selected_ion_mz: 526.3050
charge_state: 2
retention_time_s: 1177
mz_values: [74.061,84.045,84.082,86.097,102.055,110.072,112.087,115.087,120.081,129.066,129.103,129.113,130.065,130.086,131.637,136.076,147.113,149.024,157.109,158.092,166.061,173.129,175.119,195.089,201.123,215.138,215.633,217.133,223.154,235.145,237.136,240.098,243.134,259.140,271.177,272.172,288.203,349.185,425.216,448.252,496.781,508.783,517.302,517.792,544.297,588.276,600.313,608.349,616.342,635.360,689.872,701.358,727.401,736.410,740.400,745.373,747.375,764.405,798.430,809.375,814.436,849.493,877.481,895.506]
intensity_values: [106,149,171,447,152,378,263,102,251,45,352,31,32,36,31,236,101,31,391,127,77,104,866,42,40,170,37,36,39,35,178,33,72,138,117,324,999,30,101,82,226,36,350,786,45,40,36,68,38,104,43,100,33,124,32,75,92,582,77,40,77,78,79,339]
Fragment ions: 175.119 (y1 +R); 288.203 (y2 +L); 727.401 (y7); 895.506 (y9 +PA); 448.252 (y9++); 635.360 (b7); 764.405 (b8 +E); 877.481 (b9 +L); 157.109 (y1-H2O); 158.092 (y1-NH3); 271.177 (y2-NH3); 237.136 (b2-NH3); 747.375 (b8-NH3); 129.113 (a1); 736.410 (a8); 849.493 (a9); 517.302 (p-H2O++); 517.792 (p-NH3++); 129.066 (int. AG); 215.138 (int. EL-CO); 243.134 (int. EL); 84.045 (imm. E-H2O); 86.097 (imm. L/I); 102.055 (imm. E); 112.087 (imm. R-NH3)
What it could be:
  RPAGPGVELR, very strong
Chemical formula: C45H78N16O13; Theoretical neutral mass: 1050.5934 Da; Mass error: +1.9 ppm; Matched intensity: 64%; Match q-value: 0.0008; Protein match: ABC transporter ATP-binding protein (FRAAL1558, Q0RQG1); Position in protein: 23-32

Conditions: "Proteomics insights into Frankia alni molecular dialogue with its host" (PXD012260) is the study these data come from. Sample source (organism): Frankia alni ACN14a. Conditions of this sample: strain: ACN14a. Enzymatic digestion was performed using trypsin. Instrument used: Q Exactive.